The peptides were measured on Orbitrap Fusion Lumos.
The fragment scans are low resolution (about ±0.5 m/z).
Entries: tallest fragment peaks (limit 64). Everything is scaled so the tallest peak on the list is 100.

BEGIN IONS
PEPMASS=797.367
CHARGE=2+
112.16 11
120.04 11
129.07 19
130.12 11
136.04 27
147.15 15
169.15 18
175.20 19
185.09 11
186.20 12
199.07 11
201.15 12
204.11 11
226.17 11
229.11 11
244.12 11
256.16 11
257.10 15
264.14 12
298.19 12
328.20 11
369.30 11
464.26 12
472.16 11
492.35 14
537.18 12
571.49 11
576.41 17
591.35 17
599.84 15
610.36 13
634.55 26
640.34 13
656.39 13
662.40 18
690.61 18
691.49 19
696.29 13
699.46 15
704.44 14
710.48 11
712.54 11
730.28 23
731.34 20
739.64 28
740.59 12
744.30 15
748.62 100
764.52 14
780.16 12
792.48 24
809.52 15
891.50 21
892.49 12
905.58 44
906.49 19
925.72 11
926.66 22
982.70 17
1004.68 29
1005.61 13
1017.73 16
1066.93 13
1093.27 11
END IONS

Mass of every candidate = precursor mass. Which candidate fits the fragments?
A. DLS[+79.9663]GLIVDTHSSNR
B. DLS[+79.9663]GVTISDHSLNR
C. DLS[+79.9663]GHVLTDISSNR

Option C, DLS[+79.9663]GHVLTDISSNR. Matches (b and y ions) = 6 for A, 6 for B and 11 for C.

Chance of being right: 99%
Labelled peaks: {"y1": 175.20, "y5": 576.41, "y6": 691.49, "y7": 792.48, "y8": 905.58, "y9": 1004.68, "y10++": 571.49, "b2": 229.11, "b3-H3PO4": 298.19, "b5-H3PO4": 492.35, "b6-H3PO4": 591.35, "b7-H3PO4": 704.44, "a2": 201.15, "precursor-H3PO4++": 748.62, "y8 iso1": 906.49, "y9 iso1": 1005.61}